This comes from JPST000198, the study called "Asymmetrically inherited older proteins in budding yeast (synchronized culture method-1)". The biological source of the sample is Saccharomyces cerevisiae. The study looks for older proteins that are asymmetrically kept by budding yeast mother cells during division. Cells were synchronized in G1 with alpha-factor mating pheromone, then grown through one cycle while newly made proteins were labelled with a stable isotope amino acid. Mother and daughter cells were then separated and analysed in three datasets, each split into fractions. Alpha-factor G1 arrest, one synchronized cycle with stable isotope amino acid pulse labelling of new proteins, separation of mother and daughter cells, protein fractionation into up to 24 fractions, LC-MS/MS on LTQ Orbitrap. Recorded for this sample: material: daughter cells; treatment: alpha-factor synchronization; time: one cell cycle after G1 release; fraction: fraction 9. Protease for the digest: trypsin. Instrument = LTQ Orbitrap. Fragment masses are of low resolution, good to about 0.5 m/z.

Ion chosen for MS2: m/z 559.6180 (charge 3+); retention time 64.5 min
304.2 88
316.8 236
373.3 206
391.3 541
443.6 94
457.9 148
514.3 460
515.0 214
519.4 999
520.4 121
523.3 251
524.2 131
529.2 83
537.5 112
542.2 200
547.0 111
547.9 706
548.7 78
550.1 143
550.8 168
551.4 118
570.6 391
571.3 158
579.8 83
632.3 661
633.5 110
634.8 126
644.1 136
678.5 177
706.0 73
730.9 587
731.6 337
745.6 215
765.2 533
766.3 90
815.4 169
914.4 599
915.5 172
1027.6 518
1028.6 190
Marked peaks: y2 = 304.2, y3 = 391.3, y4 = 519.4, y5 = 632.3, y5^2 = 316.8, y6 = 745.6, b10^2 = 523.3, b11^2 = 579.8, b12^2 = 644.1, b8-H2O = 815.4, b10-H2O^2 = 514.3, b13-H2O^2 = 678.5, y4 M+1 = 520.4, y5 M+1 = 633.5
Peptide call: EYAFHGGAVLIQSER [confident]
Formula: C75H113N21O23
Share of listed intensity explained: 40%
Bonds covered: 5 of 14
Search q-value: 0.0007
Protein: UPF0303 protein YBR137W (YBR137W, P38276)
Location: 124-138